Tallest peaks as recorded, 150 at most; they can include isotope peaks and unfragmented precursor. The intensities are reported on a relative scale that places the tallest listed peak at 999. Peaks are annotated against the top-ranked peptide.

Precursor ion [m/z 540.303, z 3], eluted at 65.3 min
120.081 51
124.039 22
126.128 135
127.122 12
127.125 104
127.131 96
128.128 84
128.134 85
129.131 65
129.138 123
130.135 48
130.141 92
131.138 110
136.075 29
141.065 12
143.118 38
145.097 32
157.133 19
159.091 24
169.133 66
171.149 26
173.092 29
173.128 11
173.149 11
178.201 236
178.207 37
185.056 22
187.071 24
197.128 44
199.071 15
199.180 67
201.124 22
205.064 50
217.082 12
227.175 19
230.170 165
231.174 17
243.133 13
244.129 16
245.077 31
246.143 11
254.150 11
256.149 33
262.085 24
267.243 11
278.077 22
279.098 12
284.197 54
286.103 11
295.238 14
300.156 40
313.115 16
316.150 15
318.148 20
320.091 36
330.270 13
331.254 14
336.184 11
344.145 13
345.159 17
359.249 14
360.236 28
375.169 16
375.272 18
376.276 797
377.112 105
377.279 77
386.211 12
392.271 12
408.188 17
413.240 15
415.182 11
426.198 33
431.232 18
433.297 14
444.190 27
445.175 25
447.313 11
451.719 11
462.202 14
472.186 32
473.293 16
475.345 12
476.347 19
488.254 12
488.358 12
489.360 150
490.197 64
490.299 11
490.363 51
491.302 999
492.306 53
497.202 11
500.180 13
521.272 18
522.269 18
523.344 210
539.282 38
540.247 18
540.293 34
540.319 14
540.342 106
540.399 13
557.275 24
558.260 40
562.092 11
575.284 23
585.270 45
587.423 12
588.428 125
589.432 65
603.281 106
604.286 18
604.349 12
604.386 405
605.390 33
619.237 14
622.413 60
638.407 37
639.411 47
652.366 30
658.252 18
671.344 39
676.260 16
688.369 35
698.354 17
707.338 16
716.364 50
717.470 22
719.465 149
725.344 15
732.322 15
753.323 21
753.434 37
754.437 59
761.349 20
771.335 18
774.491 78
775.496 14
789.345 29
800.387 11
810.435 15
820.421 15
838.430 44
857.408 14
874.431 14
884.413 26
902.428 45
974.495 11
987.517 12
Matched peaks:
| m/z | ion |
|---|---|
| 376.276 | y1 +K(tmt) |
| 491.302 | y2 +D |
| 604.386 | y3 +I |
| 717.470 | y4 +L |
| 774.491 | y5 +G |
| 227.175 | b2 +LL |
| 284.197 | b3 +G |
| 431.232 | b4 +M(ox) |
| 488.254 | b5 +G |
| 603.281 | b6 +D |
| 716.364 | b7 +I |
| 902.428 | b9 +EG |
| 359.249 | y1-NH3 |
| 473.293 | y2-H2O |
| 539.282 | b6-CH4SO |
| 585.270 | b6-H2O |
| 652.366 | b7-CH4SO |
| 698.354 | b7-H2O |
| 838.430 | b9-CH4SO |
| 884.413 | b9-H2O |
| 199.180 | a2 |
| 575.284 | a6 |
| 688.369 | a7 |
| 874.431 | a9 |
| 187.071 | EG internal |
| 205.064 | GM(ox) internal |
| 243.133 | IE internal |
| 262.085 | GM(ox)G internal |
| 300.156 | IEG internal |
| 318.148 | LGM(ox) internal |
| 320.091 | M(ox)GD internal |
| 375.169 | LGM(ox)G internal |
| 377.112 | GM(ox)GD internal |
| 413.240 | IEGL internal |
| 415.182 | GDIE internal |
| 230.170 | intact tag |
| 126.128 | reporter ion |
| 127.122 | reporter ion |
| 127.125 | reporter ion |
| 127.131 | reporter ion |
| 128.128 | reporter ion |
| 128.134 | reporter ion |
| 129.131 | reporter ion |
| 129.138 | reporter ion |
| 130.135 | reporter ion |
| 130.141 | reporter ion |
| 131.138 | reporter ion |
| 231.174 | intact tag isotope |
| 377.279 | y1 isotope |
| 492.306 | y2 isotope |
| 604.286 | b6 isotope |
| 605.390 | y3 isotope |
| 775.496 | y5 isotope |
Candidate sequences:
1. LLGM(ox)GDIEGLIDK(tmt): 99%
PTMs: oxidation on M4 and a TMT 6/10/11-plex tag on K13; Formula: C68[13C]4H124N15[15N]O23S; Calculated mass: 1617.8850 Da; Share of listed intensity explained: 61%; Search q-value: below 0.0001

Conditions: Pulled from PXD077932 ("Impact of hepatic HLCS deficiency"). Species: Mus musculus. The digesting enzyme was trypsin. MS instrument: Orbitrap Fusion Lumos | fragmentation: HCD.